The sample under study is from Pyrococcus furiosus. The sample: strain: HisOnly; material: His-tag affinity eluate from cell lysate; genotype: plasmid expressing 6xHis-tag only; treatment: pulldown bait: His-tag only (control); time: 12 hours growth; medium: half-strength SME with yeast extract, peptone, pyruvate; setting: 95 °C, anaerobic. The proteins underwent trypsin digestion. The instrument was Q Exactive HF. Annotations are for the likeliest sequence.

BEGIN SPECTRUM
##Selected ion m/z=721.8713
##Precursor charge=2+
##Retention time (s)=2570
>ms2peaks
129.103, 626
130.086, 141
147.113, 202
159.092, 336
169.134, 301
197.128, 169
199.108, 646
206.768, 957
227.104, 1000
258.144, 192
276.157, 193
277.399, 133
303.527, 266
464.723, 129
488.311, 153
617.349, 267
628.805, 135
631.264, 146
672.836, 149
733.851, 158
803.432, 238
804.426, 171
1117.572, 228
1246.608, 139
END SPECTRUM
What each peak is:
129.103 y1-H2O
130.086 y1-NH3
147.113 y1
159.092 imm. W
169.134 a2
197.128 b2
258.144 y2-H2O
276.157 y2
488.311 y4
617.349 y5
803.432 y6
1117.572 y8
1246.608 y9
Proposed sequence: VPEWQWELVEK (0.99)
Modified residues: none
Precursor error: +2.7 ppm
Intensity explained: 45%
Cleavages seen: 7 of 10
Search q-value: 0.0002
Protein match: N-type ATP pyrophosphatase superfamily (PFDSM3638_00875, A0A5C0XMK9)
Residues: 256-266
Species: Pyrococcus furiosus
Stretches of unproven order: V1-P2, W4-Q5, L8-V9